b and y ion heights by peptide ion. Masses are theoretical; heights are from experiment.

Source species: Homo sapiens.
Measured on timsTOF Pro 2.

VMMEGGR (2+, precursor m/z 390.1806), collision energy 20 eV
289.162 21 y3
418.204 22 y4
491.199 14 b4
549.245 100 y5
680.285 20 y6

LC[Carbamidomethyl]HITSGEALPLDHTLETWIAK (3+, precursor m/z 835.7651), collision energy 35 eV
411.181 29 b3
449.708 60 b8^2
524.265 58 b4
549.801 100 y9^2
607.314 59 y10^2
618.361 45 y5
712.383 65 y12^2
860.488 29 y7
898.409 45 b8
940.991 29 y17^2
944.467 39 b17^2
961.535 70 y8
969.446 56 b9
991.515 57 y18^2
1048.057 41 y19^2
1082.530 26 b10
1098.594 43 y9
1213.621 9 y10

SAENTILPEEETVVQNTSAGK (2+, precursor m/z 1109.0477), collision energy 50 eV
503.210 98 b5
577.294 100 y6
616.294 80 b6
705.353 36 y7
729.378 72 b7
804.421 45 y8
903.489 57 y9
1488.718 31 y14

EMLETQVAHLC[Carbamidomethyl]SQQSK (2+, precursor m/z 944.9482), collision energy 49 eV
503.217 47 b4
577.294 39 y5
604.265 5 b5
732.323 40 b6
737.325 100 y6
831.392 40 b7
850.409 58 y7
902.429 44 b8
987.468 49 y8
1039.488 10 b9
1058.505 46 y9
1152.572 28 b10
1285.632 31 y11